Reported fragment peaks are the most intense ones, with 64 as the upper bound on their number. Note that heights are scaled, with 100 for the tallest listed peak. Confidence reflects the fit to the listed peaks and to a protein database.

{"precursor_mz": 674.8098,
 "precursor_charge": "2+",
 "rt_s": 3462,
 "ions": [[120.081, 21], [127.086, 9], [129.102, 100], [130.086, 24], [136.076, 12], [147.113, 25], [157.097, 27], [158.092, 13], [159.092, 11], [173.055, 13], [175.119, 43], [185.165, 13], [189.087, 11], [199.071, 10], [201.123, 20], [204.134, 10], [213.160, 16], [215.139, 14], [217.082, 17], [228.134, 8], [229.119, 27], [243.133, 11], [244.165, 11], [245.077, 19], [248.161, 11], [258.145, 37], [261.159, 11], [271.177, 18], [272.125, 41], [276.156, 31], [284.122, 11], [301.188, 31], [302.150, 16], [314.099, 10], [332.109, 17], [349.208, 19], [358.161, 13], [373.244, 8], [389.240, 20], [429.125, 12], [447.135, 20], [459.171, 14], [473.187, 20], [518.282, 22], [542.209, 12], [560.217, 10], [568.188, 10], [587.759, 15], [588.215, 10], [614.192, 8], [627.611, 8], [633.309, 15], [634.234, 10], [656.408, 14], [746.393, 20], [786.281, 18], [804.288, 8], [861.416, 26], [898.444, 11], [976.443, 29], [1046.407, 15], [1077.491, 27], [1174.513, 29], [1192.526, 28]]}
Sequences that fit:
- [+43.0058]-LDTDDLDEIEK (0.99)
PTMs: carbamylation on the N-terminus
Calculated monoisotopic mass: 1347.6042 Da
Measured neutral mass: 1347.605 Da
Peak labels: 129.102 [a1] | 130.086 [y1-NH3] | 147.113 [y1] | 157.097 [b1] | 189.087 [internal DT-CO] | 199.071 [internal DT-H2O] | 201.123 [internal DL-CO] | 215.139 [internal EI-CO] | 217.082 [internal DT] | 229.119 [internal DL] | 243.133 [internal EI] | 245.077 [internal DE] | 258.145 [y2-H2O] | 272.125 [b2] | 276.156 [y2] | 314.099 [internal DTD-H2O] | 332.109 [internal DTD] | 358.161 [internal LDE] | 389.240 [y3] | 447.135 [internal DTDD] | 459.171 [internal DDLD] | 473.187 [internal DLDE] | 518.282 [y4] | 587.759 [y10-H2O++] | 633.309 [y5] | 746.393 [y6] | 861.416 [y7] | 976.443 [y8] | 1077.491 [y9] | 1174.513 [y10-H2O] | 1192.526 [y10]

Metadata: Origin (species): Homo sapiens. Experimental condition: clinical group: histologically normal; time: adult; material: CD4+ T cells; extract: basic reversed-phase peptide fractionation; method: basic reversed-phase fractionation, LTQ Orbitrap Elite; fraction: 04. Proteolysis: trypsin. Precursors were fragmented using HCD.